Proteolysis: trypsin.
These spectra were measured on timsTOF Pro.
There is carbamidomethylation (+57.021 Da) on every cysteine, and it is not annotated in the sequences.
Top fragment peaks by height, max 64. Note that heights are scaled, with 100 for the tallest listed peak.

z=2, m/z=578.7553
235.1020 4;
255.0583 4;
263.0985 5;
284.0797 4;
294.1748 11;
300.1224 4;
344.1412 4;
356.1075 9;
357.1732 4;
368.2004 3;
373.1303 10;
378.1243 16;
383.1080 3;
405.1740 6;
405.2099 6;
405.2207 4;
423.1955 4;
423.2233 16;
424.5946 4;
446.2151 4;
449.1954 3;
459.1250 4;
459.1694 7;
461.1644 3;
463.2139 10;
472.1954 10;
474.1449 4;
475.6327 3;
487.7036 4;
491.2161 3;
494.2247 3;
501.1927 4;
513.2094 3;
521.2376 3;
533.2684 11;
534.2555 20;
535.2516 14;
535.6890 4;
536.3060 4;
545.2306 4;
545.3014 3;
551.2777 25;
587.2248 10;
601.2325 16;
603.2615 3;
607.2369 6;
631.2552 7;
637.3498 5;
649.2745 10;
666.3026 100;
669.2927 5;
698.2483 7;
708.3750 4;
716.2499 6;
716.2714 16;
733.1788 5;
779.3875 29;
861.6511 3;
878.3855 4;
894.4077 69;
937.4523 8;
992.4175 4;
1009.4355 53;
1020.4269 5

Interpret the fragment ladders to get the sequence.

Converting the precursor at m/z 578.7553 (2+) to neutral mass gives 1155.496 Da.

y series from the C-terminal end, starting value H2O + H+ (19.018):
y2 294.1748: +275.1570 = a gap (could be F + K, in either order)
y3 423.2233: +129.0485 = E
y4 551.2777: +128.0544 = Q
y5 666.3026: +115.0249 = D
y6 779.3875: +113.0849 = L/I
y7 894.4077: +115.0202 = D
y8 1009.4355: +115.0278 = D
Remainder from the last y ion to MH+: 147.07 = F

With a proton (1.007) as the starting point, the b ladder from the N-terminus reads:
b2 263.0985: +262.0912 = a gap (could be D + F, or M + M, in either order)
b3 378.1243: +115.0258 = D
b4 491.2161: +113.0918 = L/I

From these steps alone: FDDLDQE(275.1570 Da). I and L are not distinguished.

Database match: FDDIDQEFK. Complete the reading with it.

FK weighs 275.163, for the gap of 275.1570.
Total: 1155.508 Da calculated, 1155.496 Da from the precursor.

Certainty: 0.99
Fragment matches: y5 (666.3026), y7 (894.4077), y8 (1009.4355), y6 (779.3875), y4 (551.2777), y4-NH3 (534.2555), y3 (423.2233), b6-H2O (716.2714), b3 (378.1243), y2 (294.1748), y4-H2O (533.2684), internal-DQE (373.1303), internal-DIDQ (472.1954), y5-NH3 (649.2745), a4 (463.2139), internal-DDID (459.1694), y3-H2O (405.2099), internal-QEF (405.1740), b2 (263.0985), a2 (235.1020), y8-NH3 (992.4175), internal-DDI (344.1412), internal-IDQ (357.1732), b4 (491.2161)